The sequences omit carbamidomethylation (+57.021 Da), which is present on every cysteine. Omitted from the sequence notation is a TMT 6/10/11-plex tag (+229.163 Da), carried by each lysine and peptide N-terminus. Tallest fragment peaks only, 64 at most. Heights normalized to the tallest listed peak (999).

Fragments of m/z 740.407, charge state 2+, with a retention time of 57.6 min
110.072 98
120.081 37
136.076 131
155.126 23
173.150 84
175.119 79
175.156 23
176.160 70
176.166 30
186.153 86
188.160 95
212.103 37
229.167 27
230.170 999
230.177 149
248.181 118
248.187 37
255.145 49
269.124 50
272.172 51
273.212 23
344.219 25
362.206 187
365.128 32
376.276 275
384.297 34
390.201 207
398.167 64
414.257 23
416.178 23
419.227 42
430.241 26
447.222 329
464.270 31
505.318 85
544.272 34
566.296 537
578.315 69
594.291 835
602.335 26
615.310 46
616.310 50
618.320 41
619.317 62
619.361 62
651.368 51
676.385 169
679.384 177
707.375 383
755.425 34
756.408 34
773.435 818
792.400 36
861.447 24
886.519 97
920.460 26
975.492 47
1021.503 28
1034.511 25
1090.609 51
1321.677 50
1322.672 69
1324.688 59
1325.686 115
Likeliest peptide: CGFLPGNEK (prob. 99%)
Modifications: only the fixed ones | Matched intensity: 72% | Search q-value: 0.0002 | Taxon: Homo sapiens | Order taken from the database: none
Identified fragments:
230.170  whole tag
594.291  b3
773.435  y5
566.296  a3
707.375  b4
447.222  b2
376.276  y1
390.201  b1
362.206  a1
679.384  a4
676.385  y4
886.519  y6
505.318  y2
398.167  int. PGNE
619.361  y3
1090.609  y8
269.124  int. PGN
975.492  b7
419.227  a2
120.081  immonium F
755.425  y5-H2O
756.408  y5-NH3
602.335  y3-NH3
861.447  b6

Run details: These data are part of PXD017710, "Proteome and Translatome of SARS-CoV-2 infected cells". Origin (species): Homo sapiens. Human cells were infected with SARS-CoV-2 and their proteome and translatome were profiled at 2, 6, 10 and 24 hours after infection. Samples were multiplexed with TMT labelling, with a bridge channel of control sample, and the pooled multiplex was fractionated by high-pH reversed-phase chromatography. Recorded for this sample: run type: fraction series; material: cells; fraction: 5. Proteolysis: trypsin. Which instrument and fragmentation? Q Exactive HF and HCD.